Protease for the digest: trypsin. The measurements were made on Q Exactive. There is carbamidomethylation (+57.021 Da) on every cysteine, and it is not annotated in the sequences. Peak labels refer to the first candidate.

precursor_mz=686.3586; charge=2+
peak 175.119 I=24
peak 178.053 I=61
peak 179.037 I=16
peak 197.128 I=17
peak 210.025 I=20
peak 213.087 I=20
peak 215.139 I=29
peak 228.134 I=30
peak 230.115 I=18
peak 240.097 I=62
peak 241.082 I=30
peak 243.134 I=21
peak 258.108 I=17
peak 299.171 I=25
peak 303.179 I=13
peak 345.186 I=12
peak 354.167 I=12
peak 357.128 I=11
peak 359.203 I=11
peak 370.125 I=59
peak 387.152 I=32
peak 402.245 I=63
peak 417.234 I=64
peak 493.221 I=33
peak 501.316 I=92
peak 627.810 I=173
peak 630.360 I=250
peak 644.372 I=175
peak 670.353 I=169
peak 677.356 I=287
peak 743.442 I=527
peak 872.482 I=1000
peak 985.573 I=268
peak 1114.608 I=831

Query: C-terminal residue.
Arginine, written R.

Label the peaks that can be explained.
872.482 = y7, 1114.608 = y9, 743.442 = y6, 677.356 = prec-H2O²⁺, 985.573 = y8, 630.360 = y5, 501.316 = y4, 402.245 = y3, 240.097 = b2-H2O, 370.125 = b3-NH3, 387.152 = b3, 241.082 = b2-NH3, 228.134 = internal VQ, 215.139 = internal EI-CO, 175.119 = y1, 243.134 = internal EI, 230.115 = a2, 258.108 = b2, 303.179 = y2

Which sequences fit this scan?
QEEIEIEVVQR (0.99)

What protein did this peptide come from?
Flotillin-2 (FLOT2, Q14254), residues 254 to 264.